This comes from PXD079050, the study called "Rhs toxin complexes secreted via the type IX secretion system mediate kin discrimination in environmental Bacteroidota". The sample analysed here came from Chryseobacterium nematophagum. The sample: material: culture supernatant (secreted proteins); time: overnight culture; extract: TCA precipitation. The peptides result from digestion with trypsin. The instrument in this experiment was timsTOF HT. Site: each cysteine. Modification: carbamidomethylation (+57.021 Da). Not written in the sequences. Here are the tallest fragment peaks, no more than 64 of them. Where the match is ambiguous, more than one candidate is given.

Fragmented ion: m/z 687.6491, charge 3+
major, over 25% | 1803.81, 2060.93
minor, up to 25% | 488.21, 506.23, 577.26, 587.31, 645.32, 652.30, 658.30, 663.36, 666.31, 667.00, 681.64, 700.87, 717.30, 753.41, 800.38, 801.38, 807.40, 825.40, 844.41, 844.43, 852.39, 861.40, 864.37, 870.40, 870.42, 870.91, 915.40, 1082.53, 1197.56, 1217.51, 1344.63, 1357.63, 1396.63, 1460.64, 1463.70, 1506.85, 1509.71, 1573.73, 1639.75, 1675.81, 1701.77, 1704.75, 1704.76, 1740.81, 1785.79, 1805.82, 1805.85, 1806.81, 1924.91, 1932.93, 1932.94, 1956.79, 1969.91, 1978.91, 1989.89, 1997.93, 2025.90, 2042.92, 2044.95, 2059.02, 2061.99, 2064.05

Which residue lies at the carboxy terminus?
Arginine [R].

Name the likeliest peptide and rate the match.
AWTELKDTHDFFM[+15.9949]M[+15.9949]TR
Probability: 99%

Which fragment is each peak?
b4+ 488.21; parent-CH4SO+++ 666.31; parent-H2O+++ 681.64; y5+ 717.30; y6-CH4SO+ 800.38; y6-CH4SO+ M+1 801.38; b7+ 844.43; y6+ 864.37; b9+ 1082.53; b10+ 1197.56; y9+ 1217.51; b11+ 1344.63; y11-CH4SO+ 1396.63; y11+ 1460.64; y12+ 1573.73; b14+ 1785.79; y14+ 1803.81; y15+ 1989.89; parent+ 2060.93

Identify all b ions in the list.
b4, b7, b9, b10, b11 and b14.